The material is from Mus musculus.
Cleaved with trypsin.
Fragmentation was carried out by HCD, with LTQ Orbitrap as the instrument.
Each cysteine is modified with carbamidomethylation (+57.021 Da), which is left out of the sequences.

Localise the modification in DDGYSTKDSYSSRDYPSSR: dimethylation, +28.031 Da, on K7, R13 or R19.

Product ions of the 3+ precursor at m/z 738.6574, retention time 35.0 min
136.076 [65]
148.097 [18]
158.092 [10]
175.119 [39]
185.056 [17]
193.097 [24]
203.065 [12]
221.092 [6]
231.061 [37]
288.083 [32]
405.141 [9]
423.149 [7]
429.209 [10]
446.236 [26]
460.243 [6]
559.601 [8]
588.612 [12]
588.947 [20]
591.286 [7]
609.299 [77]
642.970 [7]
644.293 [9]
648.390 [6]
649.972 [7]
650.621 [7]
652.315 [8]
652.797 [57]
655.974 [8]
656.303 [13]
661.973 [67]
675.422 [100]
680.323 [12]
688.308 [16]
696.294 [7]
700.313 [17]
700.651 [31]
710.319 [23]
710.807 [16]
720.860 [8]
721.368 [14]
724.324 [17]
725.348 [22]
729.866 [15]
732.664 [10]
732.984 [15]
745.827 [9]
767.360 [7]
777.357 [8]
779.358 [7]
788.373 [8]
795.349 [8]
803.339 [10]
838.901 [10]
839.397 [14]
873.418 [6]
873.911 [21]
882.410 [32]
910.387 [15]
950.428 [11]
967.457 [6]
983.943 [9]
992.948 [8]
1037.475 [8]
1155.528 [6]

The modification resides on K7; written in full, DDGYSTK(me2)DSYSSRDYPSSR. y11 2+ at 652.797, y12 2+ at 710.319 and b8 at 910.387 will fit K7 but will not fit R13. When tested against y1 at 175.119, y5 at 609.299 and y11 2+ at 652.797, the placement at K7 holds and the placement at R19 does not.

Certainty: 90%
Peak labels: Y immonium 136.076, y1-NH3 158.092, y1 175.119, internal-GY-CO 193.097, a2 203.065, internal-GY 221.092, b2 231.061, b3 288.083, internal-DGYS 423.149, y4-NH3 429.209, y4 446.236, internal-STK(me2)D 460.243, y5-H2O 591.286, y5 609.299, y16 3+ 642.970, y11-NH3 2+ 644.293, y11 2+ 652.797, y17 3+ 661.973, y18 3+ 700.313, y18 3+ isotope 700.651, y12 2+ 710.319, y6 724.324, prec-H2O 3+ 732.664, prec-NH3 3+ 732.984, b13 2+ 745.827, a7 767.360, y13-H2O 2+ 779.358, y13 2+ 788.373, b7 795.349, b14 2+ 803.339, y14 2+ 838.901, y14 2+ isotope 839.397, y15-H2O 2+ 873.418, y15-NH3 2+ 873.911, y15 2+ 882.410, b8 910.387, y8-NH3 950.428, y8 967.457, y17-NH3 2+ 983.943, y9-NH3 1037.475